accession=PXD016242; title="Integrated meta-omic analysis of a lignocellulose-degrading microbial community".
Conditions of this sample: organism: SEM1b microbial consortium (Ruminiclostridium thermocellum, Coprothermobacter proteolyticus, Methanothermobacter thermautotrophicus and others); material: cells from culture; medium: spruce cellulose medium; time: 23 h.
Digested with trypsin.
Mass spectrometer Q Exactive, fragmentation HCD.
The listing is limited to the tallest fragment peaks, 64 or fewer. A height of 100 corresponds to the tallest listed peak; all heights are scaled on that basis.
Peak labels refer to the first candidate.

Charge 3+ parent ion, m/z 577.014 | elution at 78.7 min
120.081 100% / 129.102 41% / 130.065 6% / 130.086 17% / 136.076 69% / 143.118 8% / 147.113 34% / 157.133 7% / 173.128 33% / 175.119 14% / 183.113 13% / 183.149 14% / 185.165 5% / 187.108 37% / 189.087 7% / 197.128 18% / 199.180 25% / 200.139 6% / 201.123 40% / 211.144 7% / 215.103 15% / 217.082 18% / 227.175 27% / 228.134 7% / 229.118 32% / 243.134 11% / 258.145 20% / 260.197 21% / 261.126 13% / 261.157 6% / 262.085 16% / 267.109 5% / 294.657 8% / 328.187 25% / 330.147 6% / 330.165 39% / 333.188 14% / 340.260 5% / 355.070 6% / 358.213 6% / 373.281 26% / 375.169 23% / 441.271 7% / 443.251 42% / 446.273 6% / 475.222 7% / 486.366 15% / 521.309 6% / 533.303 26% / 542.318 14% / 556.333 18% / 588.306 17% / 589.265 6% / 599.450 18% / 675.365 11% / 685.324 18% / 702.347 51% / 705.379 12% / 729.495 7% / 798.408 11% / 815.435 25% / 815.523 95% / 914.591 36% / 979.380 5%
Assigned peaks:
* 147.11 = y1 +K
* 260.20 = y2 +L
* 373.28 = y3 +I
* 486.37 = y4 +I
* 599.45 = y5 +L
* 815.52 = y7 +SE
* 914.59 = y8 +V
* 229.12 = b2 +LD
* 328.19 = b3 +V
* 441.27 = b4 +L
* 588.31 = b5 +M(ox)
* 702.35 = b6 +N
* 815.44 = b7 +L
* 129.10 = y1-H2O
* 130.09 = y1-NH3
* 685.32 = b6-NH3
* 798.41 = b7-NH3
* 201.12 = a2
* 330.17 = int(SEL)
* 340.26 = int(LII)
* 375.17 = int(LM(ox)N)
* 443.25 = int(SELI)
* 475.22 = int(DVLM(ox))
Peptide: LDVLM(ox)NLVSELIILK (confidence 99%)
Modifications: oxidation on M5
Molecular formula: C79H141N17O23S
Backbone bonds with an ion: 12 of 14
From protein: Chemotaxis protein CheA (cheA1, L7VI61)
Protein positions: 311-325
Protein's organism: Thermoclostridium stercorarium
Neutral mass: 1728.020 Da
Residues the ladder does not order: L1-D2, S9-E10